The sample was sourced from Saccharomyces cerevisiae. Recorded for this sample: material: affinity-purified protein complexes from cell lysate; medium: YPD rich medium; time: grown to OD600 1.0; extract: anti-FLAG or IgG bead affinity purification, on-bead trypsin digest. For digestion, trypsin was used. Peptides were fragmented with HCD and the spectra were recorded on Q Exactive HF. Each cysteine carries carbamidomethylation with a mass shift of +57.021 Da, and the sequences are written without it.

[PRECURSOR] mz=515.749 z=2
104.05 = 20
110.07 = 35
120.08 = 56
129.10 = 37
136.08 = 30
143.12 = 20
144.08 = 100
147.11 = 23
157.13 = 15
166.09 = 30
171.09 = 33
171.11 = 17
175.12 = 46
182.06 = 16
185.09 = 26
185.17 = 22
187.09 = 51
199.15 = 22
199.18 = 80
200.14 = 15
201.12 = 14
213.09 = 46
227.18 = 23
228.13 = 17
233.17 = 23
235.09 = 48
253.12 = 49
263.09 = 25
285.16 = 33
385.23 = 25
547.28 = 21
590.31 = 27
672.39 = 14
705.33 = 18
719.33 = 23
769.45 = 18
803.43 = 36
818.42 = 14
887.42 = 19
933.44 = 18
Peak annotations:
175.12,y1 +R
590.31,y5
705.33,y6 +D
818.42,y7 +I
933.44,y8 +D
213.09,b2 +PD
185.09,a2
Sequence: PDIDWSAAR
Chance of being right: 99%
Theoretical neutral mass: 1029.4880 Da; From protein: Eukaryotic translation initiation factor 4B (TIF3, P34167); Specificity: one end was not made by the enzyme